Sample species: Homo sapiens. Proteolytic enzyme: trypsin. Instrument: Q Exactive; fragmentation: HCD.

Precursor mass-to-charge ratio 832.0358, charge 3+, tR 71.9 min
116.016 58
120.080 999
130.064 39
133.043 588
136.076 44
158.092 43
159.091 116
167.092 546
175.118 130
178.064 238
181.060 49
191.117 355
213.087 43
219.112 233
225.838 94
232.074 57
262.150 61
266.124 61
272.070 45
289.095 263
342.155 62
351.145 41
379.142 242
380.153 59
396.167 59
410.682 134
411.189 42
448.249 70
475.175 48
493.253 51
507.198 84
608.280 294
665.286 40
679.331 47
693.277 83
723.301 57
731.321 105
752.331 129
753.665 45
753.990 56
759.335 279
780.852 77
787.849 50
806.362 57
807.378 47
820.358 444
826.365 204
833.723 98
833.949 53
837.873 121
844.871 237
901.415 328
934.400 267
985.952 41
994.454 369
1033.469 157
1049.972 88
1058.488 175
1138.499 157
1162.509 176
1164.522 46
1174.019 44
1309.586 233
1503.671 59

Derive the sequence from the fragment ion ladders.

The precursor m/z of 832.0358 at charge 3+ translates to a neutral mass of 2493.086 Da.

The y ladder begins at 19.018 (water plus a proton) and is read from the C-terminus:
y1 175.118: +156.100 = R
y2 262.150: +87.032 = S
y ion 448.249: +186.099 = a gap (could be W, or S + V, in either order)
y ion 608.280: +160.031 = C(+57.02)
y ion 723.301: +115.021 = D
y ion 820.358: +97.057 = P
y ion 934.400: +114.042 = N
y ion 1033.469: +99.069 = V
y ion 1162.509: +129.040 = E
y ion 1309.586: +147.077 = F
y ion 1503.671: +194.085 = H(+57.02)
Beyond the last y ion, up to the whole peptide (MH+): 990.42 = an unassigned stretch

Start at 1.007 (a proton) and follow the b series from the N-terminus:
b2 219.112: +218.105 = a gap (could be A + F, in either order)
b3 379.142: +160.030 = C(+57.02)
b4 507.198: +128.056 = Q
b5 693.277: +186.079 = W
b6 806.362: +113.085 = L/I

Given the precursor mass, the b ion at 806.362 and the y ion at 1503.671 break bonds that are 185.07 apart: a gap (could be A + N, or G + Q, in either order)

These steps get as far as {218.105}C(cam)QWL{185.07}H(cam)FEVNPDC(cam){186.099}SR, leaving the gaps open. L stands for leucine or isoleucine, which have the same mass.

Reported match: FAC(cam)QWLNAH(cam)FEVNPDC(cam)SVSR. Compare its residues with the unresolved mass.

218.105 Da is FA, whose residues add up to 218.106.
185.07 Da is NA, whose residues add up to 185.080.
186.099 Da is SV, whose residues add up to 186.100.
Total: 2493.095 Da calculated, 2493.086 Da from the precursor.

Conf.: probable, 90%
Interpreted peaks: 120.080: imm F, 133.043: imm C(cam), 158.092: y1-NH3, 159.091: imm W, 175.118: y1, 191.117: a2, 213.087: internal-PD, 219.112: b2, 232.074: internal-AC(cam), 262.150: y2, 266.124: internal-AH(cam), 289.095: internal-C(cam)Q, 342.155: internal-H(cam)F, 351.145: a3, 379.142: b3, 410.682: y7^2, 448.249: y4, 475.175: internal-C(cam)QW, 493.253: internal-LNAH(cam), 507.198: b4, 608.280: y5, 665.286: a5, 693.277: b5, 723.301: y6, 731.321: b11^2, 752.331: y12^2, 759.335: y18^3, 780.852: b12^2, 787.849: y13^2, 806.362: b6, 820.358: y7, 826.365: p-NH3^3, 837.873: b13^2, 844.871: y14^2, 901.415: y15^2, 934.400: y8, 994.454: y16^2, 1033.469: y9, 1049.972: y17-NH3^2, 1058.488: y17^2, 1138.499: y18^2, 1162.509: y10, 1174.019: y19^2, 1309.586: y11, 1503.671: y12